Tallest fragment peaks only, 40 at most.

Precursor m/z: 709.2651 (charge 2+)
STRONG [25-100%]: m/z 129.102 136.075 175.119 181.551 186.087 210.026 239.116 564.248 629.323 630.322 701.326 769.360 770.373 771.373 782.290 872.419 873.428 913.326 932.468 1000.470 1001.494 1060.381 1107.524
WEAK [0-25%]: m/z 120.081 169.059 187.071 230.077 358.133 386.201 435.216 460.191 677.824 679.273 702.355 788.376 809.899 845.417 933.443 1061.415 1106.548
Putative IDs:
  GANDFMCDEMER (0.99)
Modifications: none
Elemental formula: C55H84N16O22S3
Intensity explained: 28%
From protein: T-complex protein 1 subunit alpha (TCP1, P17987)
Residues: 379-390
Neutral mass: 1416.516 Da
Residues whose order the peaks leave open: G1-D4, E9-E11
Annotated peaks:
120.08 → immonium F
175.12 → y1
358.13 → b4
564.25 → y4
679.27 → y5
782.29 → y6
913.33 → y7
1060.38 → y8

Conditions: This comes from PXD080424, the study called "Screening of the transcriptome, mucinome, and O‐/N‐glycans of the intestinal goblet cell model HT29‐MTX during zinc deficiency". The sample was prepared from Homo sapiens. Protein digestion was performed with trypsin. The fragmentation method was HCD, and the measurements were made on Orbitrap Eclipse.